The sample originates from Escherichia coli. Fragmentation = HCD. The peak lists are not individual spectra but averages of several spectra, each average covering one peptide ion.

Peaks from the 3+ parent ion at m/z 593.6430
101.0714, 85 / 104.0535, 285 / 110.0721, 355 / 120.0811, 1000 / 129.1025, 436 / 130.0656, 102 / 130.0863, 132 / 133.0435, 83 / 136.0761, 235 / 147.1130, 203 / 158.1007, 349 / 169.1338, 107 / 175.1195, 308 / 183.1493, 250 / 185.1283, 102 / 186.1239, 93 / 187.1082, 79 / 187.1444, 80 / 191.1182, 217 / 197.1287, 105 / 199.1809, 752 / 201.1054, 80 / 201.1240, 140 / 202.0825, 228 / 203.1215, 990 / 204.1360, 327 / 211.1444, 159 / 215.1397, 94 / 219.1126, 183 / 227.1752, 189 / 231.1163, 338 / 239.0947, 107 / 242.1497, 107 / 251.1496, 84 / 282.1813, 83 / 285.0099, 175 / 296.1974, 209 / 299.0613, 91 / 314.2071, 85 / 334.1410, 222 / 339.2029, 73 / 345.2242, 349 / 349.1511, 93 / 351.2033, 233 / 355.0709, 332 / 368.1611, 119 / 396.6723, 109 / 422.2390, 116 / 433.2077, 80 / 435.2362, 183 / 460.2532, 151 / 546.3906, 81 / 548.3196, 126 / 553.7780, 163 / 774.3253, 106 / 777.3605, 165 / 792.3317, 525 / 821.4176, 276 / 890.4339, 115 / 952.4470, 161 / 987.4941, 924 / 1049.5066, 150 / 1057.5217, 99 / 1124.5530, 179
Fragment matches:
ion	m/z
y1 +R	175.1195
y3 +PY	435.2362
y4 +L	548.3196
y7 +GSE	821.4176
y8 +M	952.4470
y9 +P	1049.5066
b3 +GAL	242.1497
a2	101.0714
imm(M)	104.0535
imm(F)	120.0811
imm(Y)	136.0761
Potential peptides:
  GALLDLFPMGSELPYR, 90%
Modified residues: none
Formula: C82H127N19O23S
Monoisotopic mass: 1777.9073 Da
Matched intensity: 21%
Source protein: Transcription-repair-coupling factor (mfd, P30958)
Position in protein: 166-181
Organism: Escherichia coli